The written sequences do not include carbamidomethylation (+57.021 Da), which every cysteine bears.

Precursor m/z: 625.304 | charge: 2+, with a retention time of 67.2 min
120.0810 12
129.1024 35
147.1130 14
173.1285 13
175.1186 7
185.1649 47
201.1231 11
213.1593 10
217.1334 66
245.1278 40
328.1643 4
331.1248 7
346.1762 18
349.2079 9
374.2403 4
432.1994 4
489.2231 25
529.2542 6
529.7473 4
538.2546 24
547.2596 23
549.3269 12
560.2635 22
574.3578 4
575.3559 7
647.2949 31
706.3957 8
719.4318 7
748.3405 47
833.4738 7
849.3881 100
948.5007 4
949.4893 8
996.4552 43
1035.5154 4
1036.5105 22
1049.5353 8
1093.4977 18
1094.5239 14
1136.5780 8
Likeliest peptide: GVPFTTSAGPCR
Certainty: 99%
Competing matches: none found
Modified residues: only the fixed ones | Bonds covered: 9 of 11 | Observed mass: 1248.593 Da | Order not shown by the fragments: G1-V2, P10-C11
Fragment annotation:
120.0810	imm. F
129.1024	a2
175.1186	y1
217.1334	int(PF-CO)
245.1278	int(PF)
328.1643	int(PFT-H2O)
346.1762	int(PFT)
432.1994	y3
489.2231	y4
538.2546	y10-H2O^2+
547.2596	y10^2+
560.2635	y5
647.2949	y6
748.3405	y7
849.3881	y8
996.4552	y9
1093.4977	y10

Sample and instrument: Enzyme used for proteolysis: trypsin. Data acquired on Q Exactive.